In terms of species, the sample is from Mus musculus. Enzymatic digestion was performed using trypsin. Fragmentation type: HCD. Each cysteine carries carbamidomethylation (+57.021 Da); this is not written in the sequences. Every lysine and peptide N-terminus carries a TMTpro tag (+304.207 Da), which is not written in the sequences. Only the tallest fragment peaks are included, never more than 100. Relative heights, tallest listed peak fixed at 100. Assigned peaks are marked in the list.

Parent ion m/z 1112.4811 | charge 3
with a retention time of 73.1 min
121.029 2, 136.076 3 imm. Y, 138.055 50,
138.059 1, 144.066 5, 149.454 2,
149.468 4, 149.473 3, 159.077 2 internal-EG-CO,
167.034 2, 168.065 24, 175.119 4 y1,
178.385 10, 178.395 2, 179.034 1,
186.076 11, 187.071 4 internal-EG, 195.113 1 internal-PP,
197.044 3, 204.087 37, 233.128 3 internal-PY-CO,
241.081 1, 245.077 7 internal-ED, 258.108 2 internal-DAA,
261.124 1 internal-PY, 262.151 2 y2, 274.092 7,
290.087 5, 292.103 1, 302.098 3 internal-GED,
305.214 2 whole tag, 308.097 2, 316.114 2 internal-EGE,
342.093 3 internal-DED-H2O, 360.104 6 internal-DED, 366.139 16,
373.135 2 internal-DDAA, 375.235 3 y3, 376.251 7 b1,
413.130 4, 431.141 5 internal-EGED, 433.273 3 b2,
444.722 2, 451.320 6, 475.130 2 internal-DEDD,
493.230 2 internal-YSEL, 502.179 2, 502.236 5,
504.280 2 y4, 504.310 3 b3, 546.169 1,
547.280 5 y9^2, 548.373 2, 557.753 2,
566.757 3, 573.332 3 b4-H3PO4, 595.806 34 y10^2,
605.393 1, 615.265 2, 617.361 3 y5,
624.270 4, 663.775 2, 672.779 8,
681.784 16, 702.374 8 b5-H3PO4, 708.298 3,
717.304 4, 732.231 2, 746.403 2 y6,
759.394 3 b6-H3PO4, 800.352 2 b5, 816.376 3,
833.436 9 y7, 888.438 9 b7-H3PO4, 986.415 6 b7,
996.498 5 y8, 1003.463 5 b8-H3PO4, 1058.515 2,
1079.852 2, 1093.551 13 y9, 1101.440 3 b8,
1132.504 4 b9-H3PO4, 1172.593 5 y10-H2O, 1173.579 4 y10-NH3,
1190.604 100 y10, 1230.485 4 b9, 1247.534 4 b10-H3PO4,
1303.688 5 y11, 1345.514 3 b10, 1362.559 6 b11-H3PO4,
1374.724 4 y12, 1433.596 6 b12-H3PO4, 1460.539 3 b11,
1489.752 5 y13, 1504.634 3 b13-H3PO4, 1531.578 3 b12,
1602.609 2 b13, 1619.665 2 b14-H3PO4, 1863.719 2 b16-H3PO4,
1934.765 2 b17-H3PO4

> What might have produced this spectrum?
* AGAS[Phospho]EGEDEDDAADEDALPPYSELELSR: 0.99

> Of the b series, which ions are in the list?
b1, b2, b3, b5, b7, b8, b9, b10, b11, b12 and b13.

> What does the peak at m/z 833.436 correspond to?
Peak m/z 833.436 -> y7: the last 7 residues (SELELSR), charge 1+.

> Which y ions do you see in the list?
y1, y2, y3, y4, y5, y6, y7, y8, y9, y10, y11, y12 and y13.

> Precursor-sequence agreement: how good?
Against the calculated m/z of 1112.4810, the error is +0.1 ppm.